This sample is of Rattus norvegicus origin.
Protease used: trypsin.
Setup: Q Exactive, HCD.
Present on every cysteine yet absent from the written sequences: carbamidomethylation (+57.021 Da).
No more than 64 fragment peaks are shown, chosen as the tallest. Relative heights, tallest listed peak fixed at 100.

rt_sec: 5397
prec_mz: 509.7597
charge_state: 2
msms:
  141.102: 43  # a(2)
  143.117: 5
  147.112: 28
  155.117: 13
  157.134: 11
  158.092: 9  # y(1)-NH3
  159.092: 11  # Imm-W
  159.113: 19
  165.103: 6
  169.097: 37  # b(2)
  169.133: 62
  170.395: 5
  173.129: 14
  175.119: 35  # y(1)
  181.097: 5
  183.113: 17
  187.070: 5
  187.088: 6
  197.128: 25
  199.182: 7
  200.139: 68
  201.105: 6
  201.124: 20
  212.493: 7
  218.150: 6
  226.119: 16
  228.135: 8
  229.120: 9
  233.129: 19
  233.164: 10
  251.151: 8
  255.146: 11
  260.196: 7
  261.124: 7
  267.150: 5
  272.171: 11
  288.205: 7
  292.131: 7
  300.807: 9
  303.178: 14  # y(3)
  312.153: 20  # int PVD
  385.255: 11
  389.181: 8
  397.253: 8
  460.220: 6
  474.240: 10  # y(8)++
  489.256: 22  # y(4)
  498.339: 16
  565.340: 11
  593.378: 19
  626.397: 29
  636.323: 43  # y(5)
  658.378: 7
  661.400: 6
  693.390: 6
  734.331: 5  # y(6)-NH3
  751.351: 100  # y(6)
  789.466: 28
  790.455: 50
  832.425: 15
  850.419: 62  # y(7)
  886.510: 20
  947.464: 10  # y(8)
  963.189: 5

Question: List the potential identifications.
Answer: APVDFWGAR (very strong)

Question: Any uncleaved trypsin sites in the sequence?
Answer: No.